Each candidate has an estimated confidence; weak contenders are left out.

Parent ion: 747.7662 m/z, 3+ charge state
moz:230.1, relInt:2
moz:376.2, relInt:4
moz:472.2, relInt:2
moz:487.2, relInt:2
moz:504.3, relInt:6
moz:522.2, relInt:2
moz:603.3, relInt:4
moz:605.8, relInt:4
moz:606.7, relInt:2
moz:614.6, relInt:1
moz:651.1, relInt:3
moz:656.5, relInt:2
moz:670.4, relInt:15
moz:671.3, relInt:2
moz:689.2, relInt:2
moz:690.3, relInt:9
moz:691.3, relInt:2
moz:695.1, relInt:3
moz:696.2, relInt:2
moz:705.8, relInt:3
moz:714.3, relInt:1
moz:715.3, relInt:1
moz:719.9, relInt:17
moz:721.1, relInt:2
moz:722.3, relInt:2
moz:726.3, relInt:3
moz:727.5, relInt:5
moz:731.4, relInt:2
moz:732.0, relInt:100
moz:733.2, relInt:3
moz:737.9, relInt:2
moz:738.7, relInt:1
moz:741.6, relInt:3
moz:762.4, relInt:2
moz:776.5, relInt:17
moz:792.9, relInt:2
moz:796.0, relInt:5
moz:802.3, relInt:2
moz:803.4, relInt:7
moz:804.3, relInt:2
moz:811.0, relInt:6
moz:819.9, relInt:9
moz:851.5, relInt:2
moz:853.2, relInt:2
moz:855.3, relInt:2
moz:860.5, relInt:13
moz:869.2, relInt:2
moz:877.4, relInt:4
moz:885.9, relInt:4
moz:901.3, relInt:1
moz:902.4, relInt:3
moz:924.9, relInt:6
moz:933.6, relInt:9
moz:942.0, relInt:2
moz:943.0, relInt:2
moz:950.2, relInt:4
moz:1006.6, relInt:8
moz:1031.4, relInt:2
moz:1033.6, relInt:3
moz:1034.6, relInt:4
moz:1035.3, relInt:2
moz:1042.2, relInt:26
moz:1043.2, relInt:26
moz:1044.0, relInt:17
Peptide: [TMT6plex]-YEEAMK[TMT6plex]EVLSVQK[TMT6plex] [99%]
Modifications: a TMT 6/10/11-plex tag on the N-terminus, a TMT 6/10/11-plex tag on K6 and a TMT 6/10/11-plex tag on K13
Precursor mass error: +3.2 ppm
Cleavages seen: 10 of 12
Organism: Homo sapiens
Precursor neutral mass: 2240.277 Da
Interpreted peaks: y1 (376.2) | y2 (504.3) | b2 (522.2) | y3 (603.3) | b6²⁺ (605.8) | b3 (651.1) | b7²⁺ (670.4) | y4 (690.3) | y4 isotope (691.3) | b8²⁺ (719.9) | b9²⁺ (776.5) | y10²⁺ (796.0) | y5 (803.4) | y5 isotope (804.3) | b10-H2O²⁺ (811.0) | b10²⁺ (819.9) | b5 (853.2) | y11²⁺ or b11-H2O²⁺ (860.5) | y6 (902.4) | b12²⁺ (933.6)

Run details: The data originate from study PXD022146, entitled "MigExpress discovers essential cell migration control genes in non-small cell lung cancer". Sampled organism(s): Homo sapiens. Sample conditions: material: cultured cells (cell lysate); medium: RPMI with 10% FBS. Protease used: trypsin. Acquisition: CID on Orbitrap Fusion Lumos. Fragment masses are of low resolution, good to about 0.5 m/z.